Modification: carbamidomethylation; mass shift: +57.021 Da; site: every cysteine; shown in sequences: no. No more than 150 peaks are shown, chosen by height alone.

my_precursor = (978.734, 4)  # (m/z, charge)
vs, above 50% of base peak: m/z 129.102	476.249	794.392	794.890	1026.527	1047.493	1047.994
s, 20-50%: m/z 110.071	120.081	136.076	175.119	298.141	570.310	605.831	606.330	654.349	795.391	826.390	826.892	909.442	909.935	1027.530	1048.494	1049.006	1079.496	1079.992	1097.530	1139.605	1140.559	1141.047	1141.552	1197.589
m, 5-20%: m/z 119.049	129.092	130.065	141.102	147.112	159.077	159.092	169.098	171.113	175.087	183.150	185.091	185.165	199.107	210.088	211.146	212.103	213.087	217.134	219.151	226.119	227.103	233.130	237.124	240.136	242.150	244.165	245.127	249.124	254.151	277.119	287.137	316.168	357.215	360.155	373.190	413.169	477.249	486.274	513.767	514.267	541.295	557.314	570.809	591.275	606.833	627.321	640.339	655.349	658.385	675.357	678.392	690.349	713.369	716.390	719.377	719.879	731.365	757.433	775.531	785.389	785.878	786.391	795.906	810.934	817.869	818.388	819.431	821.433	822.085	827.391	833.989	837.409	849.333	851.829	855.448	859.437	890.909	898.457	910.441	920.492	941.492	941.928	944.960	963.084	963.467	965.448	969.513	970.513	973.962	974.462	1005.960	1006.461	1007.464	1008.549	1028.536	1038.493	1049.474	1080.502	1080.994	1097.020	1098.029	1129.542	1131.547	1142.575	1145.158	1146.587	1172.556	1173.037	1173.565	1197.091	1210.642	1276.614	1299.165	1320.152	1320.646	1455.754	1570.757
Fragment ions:
- 476.249: y4
- 794.392: y15-CH4SO++
- 1047.994: y19-CH4SO++ 13C
- 1047.493: y19-CH4SO++
- 1026.527: b10
- 794.890: y15-CH4SO++ 13C
- 1048.494: y19-CH4SO++ 13C2
- 654.349: b6
- 120.081: immonium F
- 1027.530: b10 13C
- 826.390: y15++
- 570.310: b11++
- 175.119: y1
- 795.391: y15-CH4SO++ 13C2
- 1079.992: y19++ 13C
- 1139.605: b11
- 826.892: y15++ 13C
- 605.831: b12++
- 298.141: internal PAE
- 606.330: b12++ 13C
- 1079.496: y19++
- 513.767: b10++
- 570.809: b11++ 13C
- 1080.502: y19++ 13C2
- 973.962: y18-CH4SO++
- 969.513: b9
- 477.249: y4 13C
- 827.391: y15++ 13C2
- 1028.536: b10 13C2
- 819.431: b17-H2O++
- 974.462: y18-CH4SO++ 13C
- 655.349: b6 13C
- 514.267: b10++ 13C
- 1006.461: y8-NH3
- 817.869: y15-NH3++
- 357.215: b3
- 898.457: b8
- 1172.556: y21++
- 212.103: internal PGG
- 1455.754: b15
- 557.314: internal PFAGLA
- 970.513: b9 13C
- 1007.464: y8-NH3 13C
- 719.377: b15-H2O++
- 719.879: b15-H2O++ 13C
- 591.275: y5
- 1210.642: b12
- 486.274: internal PFAGL
- 373.190: internal PFAG
- 640.339: b13-H2O++
- 316.168: internal PFA
- 159.092: immonium W
- 1005.960: y18++
- 254.151: b5-H2O++
- 890.909: y16++
- 837.409: y7
- 242.150: internal AGL
- 606.833: b12++ 13C2
- 690.349: y6
- 287.137: y2-NH3
- 413.169: internal DPAE
Proposed peptide: KLDPAEPFAGLASSALSVFETEPGGGGM(ox)RWFVDTAER (confidence 95%)
Modifications: oxidation on M28
Calculated mass: 3910.8836 Da
Matched intensity: 54%
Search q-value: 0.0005
Source protein: GATOR2 complex protein WDR24 (WDR24, Q96S15)
Residues: 382-418
Protein's organism: Homo sapiens
Order not fixed by the main ion series: K1-D3, P4-E6, P7-F8, S13-A15, S17-V18, E20-T21, P23-W30, T34-E36

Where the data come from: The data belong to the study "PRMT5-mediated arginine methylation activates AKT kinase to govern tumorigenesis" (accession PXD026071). This sample is of Homo sapiens origin. Sample details: strain: HEK293T; material: cells; genotype: HA-AKT1 overexpression; time: 48 h post transfection; extract: HA immunoprecipitation, AKT1 gel band. Digestion was done with trypsin. The peptide ions were fragmented by HCD; the mass spectrometer was Orbitrap Fusion Lumos.